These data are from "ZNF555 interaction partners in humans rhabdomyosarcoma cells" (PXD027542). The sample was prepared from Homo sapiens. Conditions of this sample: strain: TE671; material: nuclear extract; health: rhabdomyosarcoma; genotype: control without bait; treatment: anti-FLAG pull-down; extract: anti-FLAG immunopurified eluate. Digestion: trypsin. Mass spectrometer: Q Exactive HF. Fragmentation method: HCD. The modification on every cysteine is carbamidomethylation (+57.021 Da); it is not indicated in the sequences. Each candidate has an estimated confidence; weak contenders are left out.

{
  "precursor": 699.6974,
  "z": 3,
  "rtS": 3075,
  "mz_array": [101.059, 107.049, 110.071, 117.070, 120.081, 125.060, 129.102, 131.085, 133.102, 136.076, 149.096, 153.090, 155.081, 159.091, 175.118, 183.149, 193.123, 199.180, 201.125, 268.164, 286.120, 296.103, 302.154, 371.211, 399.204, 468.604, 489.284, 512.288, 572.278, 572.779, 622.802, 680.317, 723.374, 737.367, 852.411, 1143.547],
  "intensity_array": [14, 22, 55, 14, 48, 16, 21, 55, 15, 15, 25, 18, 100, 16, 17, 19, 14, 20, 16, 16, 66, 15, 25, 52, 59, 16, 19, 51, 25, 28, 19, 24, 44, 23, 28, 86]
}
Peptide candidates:
  IPGMLIIDTPGHESFSNLR: confident
Mods: none; Elemental formula: C93H149N25O28S; Theoretical neutral mass: 2096.0725 Da; Matched intensity: 68%; Backbone bonds with an ion: 9 of 18; From protein: Eukaryotic translation initiation factor 5B (EIF5B, O60841); Measured neutral mass: 2096.070 Da
Fragment annotation: 175.118 -> y1 | 723.374 -> y6 | 852.411 -> y7 | 1143.547 -> y10 | 572.278 -> y10^2 | 622.802 -> y11^2 | 680.317 -> y12^2 | 268.164 -> b3 | 399.204 -> b4 | 512.288 -> b5 | 183.149 -> a2 | 371.211 -> a4 | 155.081 -> internal PG | 286.120 -> internal PGM | 302.154 -> internal GML | 110.071 -> imm(H) | 120.081 -> imm(F) | 572.779 -> y10^2 iso1